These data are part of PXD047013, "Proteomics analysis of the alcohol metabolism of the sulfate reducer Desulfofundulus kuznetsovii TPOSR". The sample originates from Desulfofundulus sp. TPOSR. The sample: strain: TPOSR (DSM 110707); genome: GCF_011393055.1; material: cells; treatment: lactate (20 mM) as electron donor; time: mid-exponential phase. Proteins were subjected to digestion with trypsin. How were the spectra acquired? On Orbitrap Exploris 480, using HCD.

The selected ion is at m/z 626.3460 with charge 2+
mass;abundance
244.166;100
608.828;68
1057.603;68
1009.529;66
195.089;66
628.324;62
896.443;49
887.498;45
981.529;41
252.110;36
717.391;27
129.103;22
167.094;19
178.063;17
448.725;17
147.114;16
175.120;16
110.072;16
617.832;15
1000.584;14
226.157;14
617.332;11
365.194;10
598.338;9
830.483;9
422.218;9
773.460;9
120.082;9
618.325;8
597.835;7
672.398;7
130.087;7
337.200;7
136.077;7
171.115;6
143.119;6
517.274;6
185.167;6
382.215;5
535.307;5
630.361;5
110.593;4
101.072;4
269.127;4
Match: GHGLGLSIVNER
Posterior probability: 70%
Other contenders: GHGLGLSLVNER (30%)
The I/L forms fit the peaks equally well.
Precursor neutral mass: 1250.677 Da
Interpreted peaks under the best match:
y1 175.12
y4 517.27
y5 630.36
y6 717.39
y7 830.48
y8 887.50
y9 1000.58
y10 1057.60
y11++ 597.84
b2 195.09
b3 252.11
b4 365.19
b5 422.22
b6 535.31
a2 167.09
a4 337.20
precursor-NH3++ 617.83
int GL-CO 143.12
int GL 171.12
Imm-H 110.07
y11++ 13C 598.34